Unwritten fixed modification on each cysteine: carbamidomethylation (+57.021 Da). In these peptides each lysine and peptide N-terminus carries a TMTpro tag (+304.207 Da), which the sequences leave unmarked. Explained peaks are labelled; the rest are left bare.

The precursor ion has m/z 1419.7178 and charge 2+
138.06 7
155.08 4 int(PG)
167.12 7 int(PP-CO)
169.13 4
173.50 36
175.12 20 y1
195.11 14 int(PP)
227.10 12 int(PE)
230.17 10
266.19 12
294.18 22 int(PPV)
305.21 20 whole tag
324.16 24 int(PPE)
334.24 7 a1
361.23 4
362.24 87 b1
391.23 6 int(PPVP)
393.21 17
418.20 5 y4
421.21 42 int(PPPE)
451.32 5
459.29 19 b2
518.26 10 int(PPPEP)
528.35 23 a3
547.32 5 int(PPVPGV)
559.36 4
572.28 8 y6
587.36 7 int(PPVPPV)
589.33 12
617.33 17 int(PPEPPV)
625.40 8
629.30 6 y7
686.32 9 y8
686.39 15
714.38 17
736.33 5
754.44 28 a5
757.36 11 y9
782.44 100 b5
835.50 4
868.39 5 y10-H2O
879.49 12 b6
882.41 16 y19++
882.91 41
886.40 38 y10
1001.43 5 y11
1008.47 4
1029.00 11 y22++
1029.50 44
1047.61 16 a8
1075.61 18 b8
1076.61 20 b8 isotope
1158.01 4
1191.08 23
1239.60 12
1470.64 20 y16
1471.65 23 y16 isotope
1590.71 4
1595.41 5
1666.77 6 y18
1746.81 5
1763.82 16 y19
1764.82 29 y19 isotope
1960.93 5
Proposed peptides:
- GPPPEPPVPPVPGVSEDEAGGPGGADR, 0.99
Mods: only the fixed ones
Chemical formula: C118[13C]7H193N31[15N]2O42
Intensity explained: 71%
Bond coverage: 15 of 26
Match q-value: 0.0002
Species: Rattus norvegicus
Observed mass: 2837.421 Da

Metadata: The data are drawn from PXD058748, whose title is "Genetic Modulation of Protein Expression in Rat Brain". The sample analysed here came from Rattus norvegicus. The sample: material: whole brain. Digestion of the proteins employed trypsin. Fragmentation: HCD; instrument: Orbitrap Fusion.